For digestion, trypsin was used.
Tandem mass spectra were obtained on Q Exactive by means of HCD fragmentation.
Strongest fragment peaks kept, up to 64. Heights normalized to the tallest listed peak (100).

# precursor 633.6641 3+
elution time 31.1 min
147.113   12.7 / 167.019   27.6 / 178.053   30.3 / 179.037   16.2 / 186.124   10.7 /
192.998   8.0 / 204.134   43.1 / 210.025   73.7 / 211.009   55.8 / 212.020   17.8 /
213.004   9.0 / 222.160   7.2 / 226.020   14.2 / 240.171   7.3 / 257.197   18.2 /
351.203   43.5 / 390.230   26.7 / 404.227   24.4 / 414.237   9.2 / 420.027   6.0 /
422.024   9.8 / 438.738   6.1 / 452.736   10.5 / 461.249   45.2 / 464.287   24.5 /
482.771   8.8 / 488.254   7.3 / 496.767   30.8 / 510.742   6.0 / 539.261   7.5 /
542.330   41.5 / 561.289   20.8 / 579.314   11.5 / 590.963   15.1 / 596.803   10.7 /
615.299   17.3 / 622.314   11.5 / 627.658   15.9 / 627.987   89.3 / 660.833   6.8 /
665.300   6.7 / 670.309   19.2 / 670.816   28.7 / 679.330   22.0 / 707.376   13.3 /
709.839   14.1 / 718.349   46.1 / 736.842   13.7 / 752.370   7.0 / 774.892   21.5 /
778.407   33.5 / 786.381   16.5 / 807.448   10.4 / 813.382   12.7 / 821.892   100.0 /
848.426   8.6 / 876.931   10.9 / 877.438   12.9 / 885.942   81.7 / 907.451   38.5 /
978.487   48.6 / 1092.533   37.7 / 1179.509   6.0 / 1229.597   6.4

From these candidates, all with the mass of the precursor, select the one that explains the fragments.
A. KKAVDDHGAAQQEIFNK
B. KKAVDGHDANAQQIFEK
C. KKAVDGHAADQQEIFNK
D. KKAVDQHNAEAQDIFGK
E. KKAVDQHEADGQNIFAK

D

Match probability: 0.99
Assignments: 147.113: y1, 186.124: y2-H2O, 204.134: y2, 240.171: b2-NH3, 257.197: b2, 351.203: y3, 404.227: b7++, 414.237: internal KAVD, 452.736: b8-NH3++, 461.249: b8++, 464.287: y4, 488.254: b9-NH3++, 496.767: b9++, 542.330: b5, 561.289: b10++, 579.314: y5, 590.963: y16+++, 596.803: b11++, 615.299: y11++, 627.658: p-H2O+++, 627.987: p-NH3+++, 660.833: b12++, 670.816: y12-NH3++, 679.330: y12++, 707.376: y6, 709.839: b13-NH3++, 718.349: b13++, 736.842: y13++, 774.892: b14++, 778.407: y7, 786.381: y14++, 807.448: b7, 813.382: y15-NH3++, 821.892: y15++, 848.426: b15++, 876.931: b16++, 877.438: b16++ isotope, 885.942: y16++, 907.451: y8, 978.487: y9, 1092.533: y10, 1229.597: y11